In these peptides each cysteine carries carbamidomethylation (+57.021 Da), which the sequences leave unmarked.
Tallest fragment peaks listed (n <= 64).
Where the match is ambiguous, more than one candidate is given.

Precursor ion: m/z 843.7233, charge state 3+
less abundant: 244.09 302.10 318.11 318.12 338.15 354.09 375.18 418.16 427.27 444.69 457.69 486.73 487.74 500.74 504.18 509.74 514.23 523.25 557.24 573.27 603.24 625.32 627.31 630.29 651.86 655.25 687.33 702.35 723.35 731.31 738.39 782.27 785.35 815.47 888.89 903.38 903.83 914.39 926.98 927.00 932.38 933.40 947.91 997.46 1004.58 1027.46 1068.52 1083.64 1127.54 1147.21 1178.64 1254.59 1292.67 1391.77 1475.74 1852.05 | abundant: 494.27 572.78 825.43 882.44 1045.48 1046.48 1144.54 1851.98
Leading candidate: EGPHYFNSLVMADADGSLMGVYR
Probability correct: 99%
Elemental formula: C111H165N29O35S2
Mass error: +0.6 ppm
Intensity explained: 51%
From protein: N-carbamoylputrescine amidase (CCNA_00212, A0A0H3C689)
Residues: 94-116
Species: Caulobacter vibrioides
Precursor neutral mass: 2528.148 Da
Order not shown by the fragments: E1-F6, N7-S8, A12-D13, G20-R23
Assignments:
494.27 → y4
625.32 → y5
738.39 → y6
825.43 → y7
882.44 → y8
997.46 → y9
1068.52 → y10
1254.59 → y12
731.31 → b6
932.38 → b8
1045.48 → b9
523.25 → b9^2+
1144.54 → b10
572.78 → b10^2+
1046.48 → y19-NH3^2+
914.39 → b8-H2O
457.69 → b8-H2O^2+
1027.46 → b9-H2O
514.23 → b9-H2O^2+
244.09 → internal ADG

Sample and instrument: Derived from Caulobacter vibrioides NA1000. Conditions of this sample: strain: NA1000; material: whole cells. The protease here was trypsin. Acquisition was done on timsTOF Pro.